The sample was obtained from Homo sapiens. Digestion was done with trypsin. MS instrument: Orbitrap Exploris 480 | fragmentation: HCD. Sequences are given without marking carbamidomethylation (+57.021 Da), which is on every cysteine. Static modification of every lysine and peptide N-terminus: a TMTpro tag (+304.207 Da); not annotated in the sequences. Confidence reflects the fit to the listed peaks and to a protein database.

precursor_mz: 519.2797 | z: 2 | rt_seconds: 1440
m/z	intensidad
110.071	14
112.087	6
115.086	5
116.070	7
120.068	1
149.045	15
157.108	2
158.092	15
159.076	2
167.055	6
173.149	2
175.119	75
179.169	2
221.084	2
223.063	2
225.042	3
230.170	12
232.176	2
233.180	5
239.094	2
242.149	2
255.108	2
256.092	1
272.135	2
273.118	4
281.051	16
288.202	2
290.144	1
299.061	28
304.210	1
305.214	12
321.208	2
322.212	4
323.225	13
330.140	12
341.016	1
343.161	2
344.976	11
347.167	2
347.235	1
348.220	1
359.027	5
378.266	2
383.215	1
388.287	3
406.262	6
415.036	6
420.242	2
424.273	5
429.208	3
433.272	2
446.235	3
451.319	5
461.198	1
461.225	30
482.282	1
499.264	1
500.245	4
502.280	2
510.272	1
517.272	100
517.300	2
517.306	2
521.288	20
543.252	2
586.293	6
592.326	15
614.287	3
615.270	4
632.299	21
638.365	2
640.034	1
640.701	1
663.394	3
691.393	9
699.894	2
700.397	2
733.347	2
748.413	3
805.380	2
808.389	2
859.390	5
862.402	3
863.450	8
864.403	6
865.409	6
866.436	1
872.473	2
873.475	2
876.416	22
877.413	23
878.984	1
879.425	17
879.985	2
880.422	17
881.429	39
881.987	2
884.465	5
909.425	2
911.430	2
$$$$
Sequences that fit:
- TDAVGDR 0.99
Elemental formula: C36[13C]7H73N11[15N]2O16
Share of listed intensity explained: 45%
Cleavages seen: 6 of 6
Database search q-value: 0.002
From protein: Complement component C9 (C9, P02748)
Residues: 79-85
Order not shown by the fragments: none
Fragment matches: 112.087 -> imm(R-NH3); 157.108 -> y1-H2O; 158.092 -> y1-NH3; 175.119 -> y1; 272.135 -> y2-H2O; 273.118 -> y2-NH3; 290.144 -> y2; 305.214 -> cleaved tag; 330.140 -> y3-NH3; 343.161 -> internal DAVG; 347.167 -> y3; 378.266 -> a1; 406.262 -> b1; 429.208 -> y4-NH3; 446.235 -> y4; 499.264 -> y5-H2O; 500.245 -> y5-NH3; 510.272 -> p-H2O++; 517.272 -> y5; 521.288 -> b2; 592.326 -> b3; 614.287 -> y6-H2O; 615.270 -> y6-NH3; 632.299 -> y6; 663.394 -> a4; 691.393 -> b4; 748.413 -> b5; 863.450 -> b6